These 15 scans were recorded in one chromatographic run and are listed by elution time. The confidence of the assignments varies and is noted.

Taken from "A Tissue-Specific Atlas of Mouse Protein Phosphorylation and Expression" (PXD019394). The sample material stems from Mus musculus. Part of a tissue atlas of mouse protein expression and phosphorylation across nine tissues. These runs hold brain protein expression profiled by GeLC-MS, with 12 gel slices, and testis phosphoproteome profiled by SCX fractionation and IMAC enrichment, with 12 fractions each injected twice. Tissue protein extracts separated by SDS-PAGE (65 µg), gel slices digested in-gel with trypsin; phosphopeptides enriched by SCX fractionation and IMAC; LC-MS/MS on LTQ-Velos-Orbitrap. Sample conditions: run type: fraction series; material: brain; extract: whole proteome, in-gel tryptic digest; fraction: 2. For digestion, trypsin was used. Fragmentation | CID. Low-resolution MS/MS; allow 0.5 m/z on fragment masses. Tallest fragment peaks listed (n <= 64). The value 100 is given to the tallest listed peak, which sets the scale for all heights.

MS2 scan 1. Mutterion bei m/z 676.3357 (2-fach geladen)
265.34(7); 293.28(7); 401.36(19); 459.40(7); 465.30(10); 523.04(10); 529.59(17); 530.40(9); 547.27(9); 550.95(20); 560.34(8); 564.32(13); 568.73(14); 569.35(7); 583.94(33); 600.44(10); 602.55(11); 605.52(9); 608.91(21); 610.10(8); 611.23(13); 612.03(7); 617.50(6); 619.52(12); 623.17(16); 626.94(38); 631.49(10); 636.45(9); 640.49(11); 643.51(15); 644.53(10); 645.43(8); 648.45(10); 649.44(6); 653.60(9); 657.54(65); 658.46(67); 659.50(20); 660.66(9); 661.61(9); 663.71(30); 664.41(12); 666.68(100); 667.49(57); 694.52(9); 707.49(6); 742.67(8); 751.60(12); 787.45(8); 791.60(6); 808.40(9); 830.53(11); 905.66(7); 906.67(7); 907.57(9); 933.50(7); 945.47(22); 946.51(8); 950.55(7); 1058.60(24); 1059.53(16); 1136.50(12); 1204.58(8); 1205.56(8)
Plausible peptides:
1. TLTDEQVVM(ox)GNK with an M+1 precursor: likely, 65%
Labelled peaks: y4 465.30; y5 564.32; y6 663.71; y7 791.60; y10 1136.50; y10++ 568.73; b5 560.34; b7 787.45; b11 1204.58; y5-NH3 547.27; p-H2O++ 666.68

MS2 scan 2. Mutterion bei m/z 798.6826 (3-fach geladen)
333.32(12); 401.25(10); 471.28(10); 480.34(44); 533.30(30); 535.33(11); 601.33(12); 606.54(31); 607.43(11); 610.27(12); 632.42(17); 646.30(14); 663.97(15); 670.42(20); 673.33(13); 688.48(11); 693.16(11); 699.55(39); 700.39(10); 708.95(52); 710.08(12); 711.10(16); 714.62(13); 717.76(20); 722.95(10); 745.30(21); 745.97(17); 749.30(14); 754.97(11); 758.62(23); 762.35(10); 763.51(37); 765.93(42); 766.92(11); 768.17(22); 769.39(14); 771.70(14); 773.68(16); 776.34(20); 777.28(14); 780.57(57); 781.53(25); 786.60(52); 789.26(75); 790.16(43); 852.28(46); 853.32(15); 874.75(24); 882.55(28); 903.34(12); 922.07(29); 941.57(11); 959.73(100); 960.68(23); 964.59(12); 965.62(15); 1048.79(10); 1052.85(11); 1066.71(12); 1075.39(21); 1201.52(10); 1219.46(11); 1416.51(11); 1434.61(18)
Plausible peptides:
1. DGVEDGDSQGDGSSQPDTISIASR with an M+1 precursor: very likely, 90%
Mods: none | Intensity explained: 35% | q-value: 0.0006 | Species: Mus musculus
Labelled peaks: y3 333.32; y5 533.30; y6 646.30; y9 959.73; y9++ 480.34; y15++ 745.97; b4 401.25; b7 688.48; b9 903.34; b11 1075.39; b13 1219.46; b13++ 610.27; b15 1434.61; b18++ 874.75; b22++ 1066.71; y9-H2O 941.57; b7-H2O 670.42; b13-H2O 1201.52; b13-H2O++ 601.33; b19-H2O++ 922.07; b20-H2O++ 965.62; y14++ or b15++ 717.76; y9 M+1 960.68

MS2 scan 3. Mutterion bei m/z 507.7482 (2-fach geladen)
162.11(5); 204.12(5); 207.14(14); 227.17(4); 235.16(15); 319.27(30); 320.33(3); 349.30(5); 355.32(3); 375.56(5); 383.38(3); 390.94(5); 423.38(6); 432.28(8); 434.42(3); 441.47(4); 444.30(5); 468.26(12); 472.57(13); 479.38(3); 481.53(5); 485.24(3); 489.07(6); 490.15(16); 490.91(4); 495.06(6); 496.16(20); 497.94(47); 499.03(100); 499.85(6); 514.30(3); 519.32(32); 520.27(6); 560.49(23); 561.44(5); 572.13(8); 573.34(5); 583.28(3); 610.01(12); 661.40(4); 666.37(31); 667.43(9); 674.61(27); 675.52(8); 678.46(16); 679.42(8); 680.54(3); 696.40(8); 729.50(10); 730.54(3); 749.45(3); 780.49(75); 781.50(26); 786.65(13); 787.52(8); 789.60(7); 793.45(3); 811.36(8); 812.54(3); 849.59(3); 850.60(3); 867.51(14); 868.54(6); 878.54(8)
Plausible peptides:
1. FSNFSIN(deam)GK: near certain, 99%
Mods: deamidation on N7 | Intensity explained: 58% | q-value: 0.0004 | Species: Mus musculus
Labelled peaks: y2 204.12; y3 319.27; y4 432.28; y5 519.32; y6 666.37; y7 780.49; y8 867.51; b2 235.16; b3 349.30; b4 496.16; b5 583.28; b6 696.40; b7 811.36; b6-H2O 678.46; b7-H2O 793.45; a2 207.14; a4 468.26; p-H2O++ 499.03; y5 M+1 520.27; y6 M+1 667.43; y7 M+1 781.50; b7 M+1 812.54

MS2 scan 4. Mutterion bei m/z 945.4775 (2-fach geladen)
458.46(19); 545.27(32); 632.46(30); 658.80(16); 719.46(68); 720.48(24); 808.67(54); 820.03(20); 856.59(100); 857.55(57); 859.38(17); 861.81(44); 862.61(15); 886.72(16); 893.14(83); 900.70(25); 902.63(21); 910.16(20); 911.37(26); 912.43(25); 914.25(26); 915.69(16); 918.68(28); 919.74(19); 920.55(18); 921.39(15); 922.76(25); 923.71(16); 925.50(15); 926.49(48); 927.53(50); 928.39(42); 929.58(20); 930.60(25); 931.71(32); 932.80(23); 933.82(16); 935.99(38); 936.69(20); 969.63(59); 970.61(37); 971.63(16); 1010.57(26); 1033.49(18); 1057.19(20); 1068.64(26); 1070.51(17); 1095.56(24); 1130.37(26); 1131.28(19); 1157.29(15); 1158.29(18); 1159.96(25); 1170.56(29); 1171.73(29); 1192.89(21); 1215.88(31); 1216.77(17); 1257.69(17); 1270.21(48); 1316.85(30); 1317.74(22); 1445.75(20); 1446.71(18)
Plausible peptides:
1. TGDAVETFVLHSSSPSVR with an M+1 precursor: near certain, 99%
Mods: none | Intensity explained: 42% | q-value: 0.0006 | Species: Mus musculus
Labelled peaks: y4 458.46; y5 545.27; y6 632.46; y7 719.46; y8 856.59; y9 969.63; y10 1068.64; y11 1215.88; y12 1316.85; y13 1445.75; b10 1033.49; b11 1170.56; b12 1257.69; b9-H2O 902.63; y15++ or b16++ 808.67; p-H2O++ 935.99; y7 M+1 720.48; y8 M+1 857.55; y9 M+1 970.61; y11 M+1 1216.77; y12 M+1 1317.74; y13 M+1 1446.71

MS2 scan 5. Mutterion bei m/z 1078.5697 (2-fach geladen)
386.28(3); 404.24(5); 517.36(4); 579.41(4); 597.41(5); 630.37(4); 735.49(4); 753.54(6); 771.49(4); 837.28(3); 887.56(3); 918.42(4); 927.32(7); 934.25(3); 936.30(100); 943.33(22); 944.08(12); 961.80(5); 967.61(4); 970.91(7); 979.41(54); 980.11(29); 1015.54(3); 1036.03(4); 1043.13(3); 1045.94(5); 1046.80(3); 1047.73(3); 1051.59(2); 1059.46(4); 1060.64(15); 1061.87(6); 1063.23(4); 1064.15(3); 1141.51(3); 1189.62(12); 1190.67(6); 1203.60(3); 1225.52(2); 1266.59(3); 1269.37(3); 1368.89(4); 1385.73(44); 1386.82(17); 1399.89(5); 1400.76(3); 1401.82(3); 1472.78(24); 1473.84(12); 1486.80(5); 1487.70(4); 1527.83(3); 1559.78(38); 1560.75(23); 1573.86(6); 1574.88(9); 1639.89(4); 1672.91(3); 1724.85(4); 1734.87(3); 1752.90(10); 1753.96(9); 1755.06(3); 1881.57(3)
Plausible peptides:
1. VVSPTISSPVC(pam)QEQLIEAGK: very likely, 90%
Mods: propionamide on C11 | Intensity explained: 65% | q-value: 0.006 | Species: Mus musculus
Labelled peaks: y4 404.24; y5 517.36; y6 630.37; y9 1015.54; y10 1189.62; y12 1385.73; y13 1472.78; y14 1559.78; y15 1672.91; y17++ 936.30; y18++ 979.41; b6 597.41; b8 771.49; b10 967.61; b11 1141.51; b15 1639.89; b16 1752.90; y4-H2O 386.28; b6-H2O 579.41; b8-H2O 753.54; b16-H2O 1734.87; y10 M+1 1190.67; y12 M+1 1386.82; y13 M+1 1473.84; y14 M+1 1560.75; b16 M+1 1753.96

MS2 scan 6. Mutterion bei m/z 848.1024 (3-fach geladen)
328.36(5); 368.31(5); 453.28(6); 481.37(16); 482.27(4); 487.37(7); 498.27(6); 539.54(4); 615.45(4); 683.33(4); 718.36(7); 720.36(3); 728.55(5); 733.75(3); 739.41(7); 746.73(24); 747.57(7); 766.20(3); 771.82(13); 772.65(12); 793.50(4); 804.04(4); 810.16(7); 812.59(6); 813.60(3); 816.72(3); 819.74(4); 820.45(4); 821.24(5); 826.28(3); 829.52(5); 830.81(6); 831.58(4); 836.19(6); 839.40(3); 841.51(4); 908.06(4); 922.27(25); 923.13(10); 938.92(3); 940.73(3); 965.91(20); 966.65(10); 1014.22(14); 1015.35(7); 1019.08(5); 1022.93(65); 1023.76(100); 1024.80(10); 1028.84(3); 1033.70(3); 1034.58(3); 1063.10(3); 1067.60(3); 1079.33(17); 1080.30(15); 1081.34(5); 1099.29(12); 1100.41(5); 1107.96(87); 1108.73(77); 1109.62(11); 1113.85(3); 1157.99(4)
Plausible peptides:
1. GGNVGIN(deam)SFGFGGSNVHVILQPNTR: toss-up, 45%
2. GGNVGINSFGFGGSN(deam)VHVILQPNTR: long shot, 30%
The peaks do not settle the modification site.
Labelled peaks (top candidate): y4 487.37; y5 615.45; y6 728.55; y7 841.51; y8 940.73; y14++ 746.73; y17++ 922.27; y18++ 965.91; y19++ 1022.93; y21++ 1107.96; b4 328.36; b19++ 908.06; b21++ 1028.84; y19-H2O++ 1014.22; y21-H2O++ 1099.29; b6-NH3 481.37; b6-NH3 M+1 482.27

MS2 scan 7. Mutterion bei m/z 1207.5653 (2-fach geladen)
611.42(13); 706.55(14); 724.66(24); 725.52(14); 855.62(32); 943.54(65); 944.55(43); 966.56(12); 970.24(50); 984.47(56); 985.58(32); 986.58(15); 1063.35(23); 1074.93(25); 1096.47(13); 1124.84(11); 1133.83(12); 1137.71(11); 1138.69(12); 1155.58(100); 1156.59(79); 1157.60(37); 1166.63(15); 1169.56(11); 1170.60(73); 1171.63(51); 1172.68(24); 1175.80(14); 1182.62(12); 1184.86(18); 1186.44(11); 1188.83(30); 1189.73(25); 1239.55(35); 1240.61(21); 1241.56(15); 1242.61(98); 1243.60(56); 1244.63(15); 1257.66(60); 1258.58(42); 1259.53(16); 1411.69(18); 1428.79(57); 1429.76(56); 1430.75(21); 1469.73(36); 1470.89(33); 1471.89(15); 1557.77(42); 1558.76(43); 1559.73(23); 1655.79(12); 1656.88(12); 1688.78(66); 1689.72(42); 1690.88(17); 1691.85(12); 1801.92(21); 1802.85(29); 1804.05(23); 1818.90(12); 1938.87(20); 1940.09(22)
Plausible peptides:
1. TSVSVHLMEWSPDGEYFATAGK with an M+2 precursor: near certain, 99%
Mods: none | Intensity explained: 70% | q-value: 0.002 | Species: Mus musculus
Labelled peaks: y9 943.54; y11 1155.58; y12 1242.61; y13 1428.79; y14 1557.77; y15 1688.78; y16 1801.92; y17 1938.87; y17++ 970.24; y19++ 1063.35; b6 611.42; b8 855.62; b9 984.47; b10 1170.60; b11 1257.66; b13 1469.73; b15 1655.79; b16 1818.90; y13-NH3 1411.69; b9-H2O 966.56; y9 M+1 944.55; b9 M+1 985.58; y11 M+1 1156.59; b10 M+1 1171.63; y12 M+1 1243.60; b11 M+1 1258.58; y13 M+1 1429.76; b13 M+1 1470.89; y14 M+1 1558.76; b15 M+1 1656.88; y15 M+1 1689.72; y16 M+1 1802.85

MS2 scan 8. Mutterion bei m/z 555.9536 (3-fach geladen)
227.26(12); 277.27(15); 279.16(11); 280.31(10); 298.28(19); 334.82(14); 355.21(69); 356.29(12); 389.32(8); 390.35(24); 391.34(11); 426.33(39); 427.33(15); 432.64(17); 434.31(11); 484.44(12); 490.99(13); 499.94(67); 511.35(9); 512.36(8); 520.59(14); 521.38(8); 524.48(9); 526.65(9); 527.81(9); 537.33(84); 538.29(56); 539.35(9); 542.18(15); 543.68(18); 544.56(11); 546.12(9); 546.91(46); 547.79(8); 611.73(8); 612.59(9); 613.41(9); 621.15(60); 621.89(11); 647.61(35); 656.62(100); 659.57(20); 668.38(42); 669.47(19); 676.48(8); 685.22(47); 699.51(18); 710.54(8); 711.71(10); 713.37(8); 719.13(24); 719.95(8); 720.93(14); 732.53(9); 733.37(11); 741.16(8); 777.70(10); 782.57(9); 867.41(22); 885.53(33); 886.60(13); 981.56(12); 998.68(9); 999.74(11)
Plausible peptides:
1. EGQVDVASVLLEAGAAH: near certain, 99%
Mods: none | Intensity explained: 58% | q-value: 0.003 | Species: Mus musculus
Labelled peaks: y2 227.26; y3 298.28; y4 355.21; y5 426.33; y7 668.38; y7++ 334.82; y10++ 484.44; b7 699.51; b9 885.53; b10 998.68; b10++ 499.94; b12++ 621.15; b13++ 656.62; b14++ 685.22; y6-H2O 537.33; b5-H2O 511.35; b9-H2O++ 434.31; b10-H2O++ 490.99; b12-H2O++ 611.73; b13-H2O++ 647.61; y4 M+1 356.29; y5 M+1 427.33; y7 M+1 669.47; b9 M+1 886.60

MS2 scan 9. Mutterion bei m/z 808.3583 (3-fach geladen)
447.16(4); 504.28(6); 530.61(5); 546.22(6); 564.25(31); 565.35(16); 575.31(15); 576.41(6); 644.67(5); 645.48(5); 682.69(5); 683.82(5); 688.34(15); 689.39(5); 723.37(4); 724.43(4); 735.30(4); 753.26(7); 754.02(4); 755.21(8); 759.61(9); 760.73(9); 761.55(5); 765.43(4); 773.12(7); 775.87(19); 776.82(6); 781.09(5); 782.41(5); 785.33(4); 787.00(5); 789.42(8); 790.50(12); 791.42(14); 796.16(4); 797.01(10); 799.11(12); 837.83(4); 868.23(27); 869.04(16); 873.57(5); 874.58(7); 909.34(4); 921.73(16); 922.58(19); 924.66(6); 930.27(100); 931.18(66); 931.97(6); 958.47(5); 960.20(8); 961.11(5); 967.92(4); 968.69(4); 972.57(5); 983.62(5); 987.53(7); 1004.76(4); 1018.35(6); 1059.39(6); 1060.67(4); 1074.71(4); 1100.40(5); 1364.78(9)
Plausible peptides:
1. YGDEVPGAEMEN(deam)AWNALANNEK: very likely, 85%
Mods: deamidation on N12 | Intensity explained: 36% | Species: Mus musculus
Labelled peaks: y4 504.28; y5 575.31; y7 759.61; y8 873.57; y17++ 930.27; b5 564.25; b8 789.42; b14++ 775.87; b16++ 868.23; b4-H2O 447.16; b5-H2O 546.22; y5 M+1 576.41

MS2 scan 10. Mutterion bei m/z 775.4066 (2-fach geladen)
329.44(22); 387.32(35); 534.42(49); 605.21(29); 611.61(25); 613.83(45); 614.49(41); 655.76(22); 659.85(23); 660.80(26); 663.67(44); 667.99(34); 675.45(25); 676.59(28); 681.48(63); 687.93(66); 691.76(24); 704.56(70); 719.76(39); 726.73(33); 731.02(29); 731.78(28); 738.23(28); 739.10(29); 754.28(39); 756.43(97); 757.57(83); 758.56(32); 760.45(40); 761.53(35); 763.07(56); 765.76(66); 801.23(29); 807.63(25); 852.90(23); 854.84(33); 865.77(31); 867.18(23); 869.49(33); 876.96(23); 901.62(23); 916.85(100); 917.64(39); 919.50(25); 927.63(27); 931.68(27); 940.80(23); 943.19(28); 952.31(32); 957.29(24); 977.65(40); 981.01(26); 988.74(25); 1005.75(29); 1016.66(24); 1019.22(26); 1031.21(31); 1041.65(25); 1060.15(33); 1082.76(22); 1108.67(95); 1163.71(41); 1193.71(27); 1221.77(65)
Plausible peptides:
1. NTLLN(deam)GAAIFFPDR: very likely, 90%
Mods: deamidation on N5 | Intensity explained: 26% | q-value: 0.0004 | Species: Mus musculus
Labelled peaks: y3 387.32; y4 534.42; y5 681.48; y10 1108.67; y11 1221.77; y11++ 611.61; y12++ 667.99; b3 329.44; b6 614.49; b8 756.43; b9 869.49; b10 1016.66; b11 1163.71

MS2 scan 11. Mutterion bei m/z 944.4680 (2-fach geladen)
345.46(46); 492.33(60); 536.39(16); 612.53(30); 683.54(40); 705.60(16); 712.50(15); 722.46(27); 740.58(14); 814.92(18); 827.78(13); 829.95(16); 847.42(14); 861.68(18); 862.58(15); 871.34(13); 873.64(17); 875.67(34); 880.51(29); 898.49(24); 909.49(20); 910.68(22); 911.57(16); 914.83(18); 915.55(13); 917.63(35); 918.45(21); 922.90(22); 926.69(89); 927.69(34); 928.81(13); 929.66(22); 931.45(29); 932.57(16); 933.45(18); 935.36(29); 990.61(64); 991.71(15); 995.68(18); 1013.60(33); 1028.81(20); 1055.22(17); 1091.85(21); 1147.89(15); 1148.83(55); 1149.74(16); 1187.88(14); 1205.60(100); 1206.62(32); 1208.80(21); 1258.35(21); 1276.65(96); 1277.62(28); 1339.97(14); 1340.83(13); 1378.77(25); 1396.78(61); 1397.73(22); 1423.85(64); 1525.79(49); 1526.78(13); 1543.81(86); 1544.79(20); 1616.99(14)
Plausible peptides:
1. YGMLFAGGTN(deam)GLNVFPTK: near certain, 99%
Mods: deamidation on N10 | Intensity explained: 61% | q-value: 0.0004 | Species: Mus musculus
Labelled peaks: y3 345.46; y4 492.33; y6 705.60; y8 875.67; y9 990.61; y10 1091.85; y11 1148.83; y12 1205.60; y13 1276.65; y14 1423.85; b5 612.53; b6 683.54; b7 740.58; b9 898.49; b10 1013.60; b14 1396.78; b15 1543.81; b7-H2O 722.46; b9-H2O 880.51; b10-H2O 995.68; b14-H2O 1378.77; b15-H2O 1525.79; a7 or y14++ 712.50; y9 M+1 991.71; y11 M+1 1149.74; y12 M+1 1206.62; y13 M+1 1277.62; b14 M+1 1397.73; b15 M+1 1544.79

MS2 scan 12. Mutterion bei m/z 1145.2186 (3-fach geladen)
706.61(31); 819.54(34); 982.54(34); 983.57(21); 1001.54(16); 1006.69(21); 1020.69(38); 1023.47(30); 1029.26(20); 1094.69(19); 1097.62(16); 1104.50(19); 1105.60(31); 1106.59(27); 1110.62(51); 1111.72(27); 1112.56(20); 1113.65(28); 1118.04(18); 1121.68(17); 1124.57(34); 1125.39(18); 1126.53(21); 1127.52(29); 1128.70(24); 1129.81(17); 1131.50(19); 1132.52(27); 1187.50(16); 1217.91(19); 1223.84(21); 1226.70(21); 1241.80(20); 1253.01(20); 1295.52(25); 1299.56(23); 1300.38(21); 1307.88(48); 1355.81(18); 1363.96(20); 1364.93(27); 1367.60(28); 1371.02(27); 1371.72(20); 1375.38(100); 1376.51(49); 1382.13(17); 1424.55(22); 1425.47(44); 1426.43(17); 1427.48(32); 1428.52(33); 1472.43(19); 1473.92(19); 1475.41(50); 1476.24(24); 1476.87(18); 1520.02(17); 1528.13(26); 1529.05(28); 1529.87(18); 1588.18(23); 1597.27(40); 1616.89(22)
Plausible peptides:
1. LQELTVC(cam)SEDNVDVHDIELLQYINVDC(cam)AK with an M+1 precursor: likely, 75%
2. LQELTVC(cam)SEDN(deam)VDVHDIELLQYINVDC(cam)AK: long shot, 10%
The extra dalton could be deamidation or an isotope peak.
Species: Mus musculus
Labelled peaks (top candidate): y6 706.61; y7 819.54; y8 982.54; y9 1110.62; y10 1223.84; y17++ 1023.47; y20++ 1187.50; y22++ 1295.52; y23++ 1375.38; y25++ 1475.41; b19++ 1105.60; b22++ 1307.88; b12-NH3 1371.72; y8 M+1 983.57; y9 M+1 1111.72

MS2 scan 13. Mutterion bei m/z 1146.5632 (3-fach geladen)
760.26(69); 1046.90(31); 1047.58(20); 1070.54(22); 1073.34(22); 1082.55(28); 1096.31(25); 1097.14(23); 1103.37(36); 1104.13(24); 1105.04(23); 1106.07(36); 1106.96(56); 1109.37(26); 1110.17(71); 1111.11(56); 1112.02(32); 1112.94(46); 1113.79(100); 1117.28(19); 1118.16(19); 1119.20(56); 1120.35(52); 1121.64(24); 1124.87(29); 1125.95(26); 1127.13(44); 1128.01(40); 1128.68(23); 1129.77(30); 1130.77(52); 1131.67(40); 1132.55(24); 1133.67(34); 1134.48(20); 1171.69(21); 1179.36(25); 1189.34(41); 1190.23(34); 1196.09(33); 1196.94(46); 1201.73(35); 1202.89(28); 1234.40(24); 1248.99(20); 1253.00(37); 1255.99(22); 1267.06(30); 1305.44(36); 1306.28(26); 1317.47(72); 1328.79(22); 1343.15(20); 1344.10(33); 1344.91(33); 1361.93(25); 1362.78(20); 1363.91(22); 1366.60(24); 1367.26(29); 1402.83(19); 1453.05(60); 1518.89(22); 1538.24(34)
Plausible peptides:
1. C(cam)AMGITAVEILN(deam)AC(cam)DEAVPAAVDSLSHPAVNLK: toss-up, 40%
2. C(cam)AMGITAVEILNAC(cam)DEAVPAAVDSLSHPAVN(deam)LK: long shot, 15%
The peaks do not settle the modification site.
Labelled peaks (top candidate): y15 1518.89; y20++ 1046.90; y21++ 1082.55; y23++ 1196.94; y24++ 1253.00; y25++ 1317.47; y26++ 1367.26; y27++ 1402.83; y28++ 1453.05; y30++ 1538.24; b22++ 1129.77

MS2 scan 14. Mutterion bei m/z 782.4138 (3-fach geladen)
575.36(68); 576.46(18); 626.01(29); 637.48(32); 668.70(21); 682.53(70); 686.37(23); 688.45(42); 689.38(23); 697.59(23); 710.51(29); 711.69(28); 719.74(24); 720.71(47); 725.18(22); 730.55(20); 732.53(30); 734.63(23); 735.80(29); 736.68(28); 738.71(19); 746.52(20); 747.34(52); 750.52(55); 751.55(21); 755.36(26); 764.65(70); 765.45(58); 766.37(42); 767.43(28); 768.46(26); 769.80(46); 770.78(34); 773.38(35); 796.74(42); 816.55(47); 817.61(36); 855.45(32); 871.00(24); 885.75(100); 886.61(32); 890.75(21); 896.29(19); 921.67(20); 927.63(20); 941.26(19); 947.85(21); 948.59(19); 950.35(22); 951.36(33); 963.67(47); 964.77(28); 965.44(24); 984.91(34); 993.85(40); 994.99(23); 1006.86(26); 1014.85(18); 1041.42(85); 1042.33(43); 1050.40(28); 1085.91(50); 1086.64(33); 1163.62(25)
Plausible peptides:
1. LYSC(cam)IIGN(deam)M(ox)ISLFQIESLAR: toss-up, 60%
2. LYSC(cam)IIGNM(ox)ISLFQIESLAR with an M+1 precursor: long shot, 30%
The extra dalton could be deamidation or an isotope peak.
Species: Mus musculus
Labelled peaks (top candidate): y5 575.36; y6 688.45; y7 816.55; y8 963.67; y15++ 855.45; b5 637.48; b6 750.52; y5 M+1 576.46; y6 M+1 689.38; b6 M+1 751.55; y8 M+1 964.77

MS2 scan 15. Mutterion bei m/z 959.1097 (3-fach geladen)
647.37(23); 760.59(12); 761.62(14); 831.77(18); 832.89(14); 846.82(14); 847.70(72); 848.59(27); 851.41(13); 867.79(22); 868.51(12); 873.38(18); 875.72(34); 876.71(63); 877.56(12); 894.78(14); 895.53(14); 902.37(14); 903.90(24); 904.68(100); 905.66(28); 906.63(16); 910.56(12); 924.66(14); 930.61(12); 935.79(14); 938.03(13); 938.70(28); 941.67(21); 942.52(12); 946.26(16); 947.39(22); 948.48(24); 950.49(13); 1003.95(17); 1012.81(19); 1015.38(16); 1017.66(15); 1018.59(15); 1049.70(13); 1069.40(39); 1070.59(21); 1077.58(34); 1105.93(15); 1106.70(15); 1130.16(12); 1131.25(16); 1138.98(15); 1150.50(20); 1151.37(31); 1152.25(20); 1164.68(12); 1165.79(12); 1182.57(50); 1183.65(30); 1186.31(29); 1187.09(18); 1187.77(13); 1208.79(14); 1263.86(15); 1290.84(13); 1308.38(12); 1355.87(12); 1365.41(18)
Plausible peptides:
1. YGESYLDQILN(deam)GMDEELGSLEELEK: toss-up, 55%
2. YGESYLDQILNGMDEELGSLEELEK with an M+1 precursor: long shot, 15%
The extra dalton could be deamidation or an isotope peak.
Labelled peaks (top candidate): y5 647.37; y6 760.59; y8 904.68; y9 1017.66; y13++ 761.62; y16++ 903.90; y22++ 1263.86; b9 1069.40; b10 1182.57; b24++ 1365.41; y15++ or y7 847.70; y8 M+1 905.66; b9 M+1 1070.59; b10 M+1 1183.65